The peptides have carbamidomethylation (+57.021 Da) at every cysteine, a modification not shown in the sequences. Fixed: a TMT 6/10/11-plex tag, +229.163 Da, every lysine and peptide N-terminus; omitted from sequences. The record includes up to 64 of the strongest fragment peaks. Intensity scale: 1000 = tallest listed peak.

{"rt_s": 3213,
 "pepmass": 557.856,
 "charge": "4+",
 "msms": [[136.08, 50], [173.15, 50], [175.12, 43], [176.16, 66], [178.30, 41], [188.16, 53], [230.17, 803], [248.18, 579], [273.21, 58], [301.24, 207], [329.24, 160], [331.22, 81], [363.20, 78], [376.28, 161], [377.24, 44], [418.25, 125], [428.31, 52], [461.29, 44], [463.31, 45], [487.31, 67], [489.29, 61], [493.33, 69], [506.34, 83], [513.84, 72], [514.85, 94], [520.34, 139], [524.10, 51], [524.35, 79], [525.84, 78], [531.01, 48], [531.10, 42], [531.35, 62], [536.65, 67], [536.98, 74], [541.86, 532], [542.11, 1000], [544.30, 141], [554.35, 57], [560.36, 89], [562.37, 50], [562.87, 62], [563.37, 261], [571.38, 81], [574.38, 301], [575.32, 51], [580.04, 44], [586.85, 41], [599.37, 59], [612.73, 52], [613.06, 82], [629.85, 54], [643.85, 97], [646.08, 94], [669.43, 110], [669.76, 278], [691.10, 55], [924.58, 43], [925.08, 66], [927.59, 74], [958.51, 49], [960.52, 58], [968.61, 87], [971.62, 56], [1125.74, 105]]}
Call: VVGNM(ox)KPPKPTK
Estimated probability: 0.99
Modifications: oxidation on M5
Monoisotopic mass: 2227.3898 Da
Explained intensity: 48%
Protein: Transcriptional repressor CTCF (Ctcf, Q61164)
Position in protein: 245-256
Observed mass: 2227.395 Da
Peak labels: 230.17 is intact tag, 301.24 is a(1)+, 329.24 is b(1)+, 376.28 is y(1)+, 428.31 is b(2)+, 514.85 is y(5)++, 541.86 is parent-CH4SO++++, 542.11 is parent-CH4SO++++ isotope, 563.37 is y(6)++, 571.38 is a(4)+, 574.38 is y(3)+, 599.37 is b(4)+, 1125.74 is y(6)+

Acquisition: The biological source of the sample is Mus musculus. Experimental condition: material: spinal cord, Triton X-100 insoluble fraction; extract: 0.5% Triton X-100 insoluble fraction. The protease used was trypsin. MS used: Orbitrap Fusion Lumos.